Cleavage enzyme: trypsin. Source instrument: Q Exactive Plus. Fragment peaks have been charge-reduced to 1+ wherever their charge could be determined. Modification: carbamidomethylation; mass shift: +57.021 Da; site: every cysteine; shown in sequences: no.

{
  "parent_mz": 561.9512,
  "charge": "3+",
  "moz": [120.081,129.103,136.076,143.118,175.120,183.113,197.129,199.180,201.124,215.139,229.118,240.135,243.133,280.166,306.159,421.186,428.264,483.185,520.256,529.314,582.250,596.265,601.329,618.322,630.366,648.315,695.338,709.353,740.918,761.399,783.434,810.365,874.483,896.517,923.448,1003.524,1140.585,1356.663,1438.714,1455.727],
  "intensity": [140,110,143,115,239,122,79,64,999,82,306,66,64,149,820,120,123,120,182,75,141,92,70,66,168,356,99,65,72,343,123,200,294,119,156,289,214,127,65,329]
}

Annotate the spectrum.
y1 +R = 175.120 | y2 +M = 306.159 | y3 +D = 421.186 | y4 +V = 520.256 | y5 +Q = 648.315 | y6 +L = 761.399 | y7 +I = 874.483 | y8 +E = 1003.524 | y9 +H = 1140.585 | y11 +TD = 1356.663 | y12 +V = 1455.727 | b2 +DL = 229.118 | b7 = 810.365 | b8 +I = 923.448 | y12-NH3 = 1438.714 | a2 = 201.124 | internal-EI-CO = 215.139 | internal-EI = 243.133 | internal-TDHE = 483.185

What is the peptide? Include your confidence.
{"DLVTDHEILQVDMR": "confident"}

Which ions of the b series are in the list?
b2, b7 and b8.

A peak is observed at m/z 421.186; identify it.
The peak at m/z 421.186 comes from y3, that is, the last 3 residues (DMR), charge 1+.

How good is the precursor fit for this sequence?
Using the theoretical m/z of 561.9505, one obtains an error of +1.2 ppm.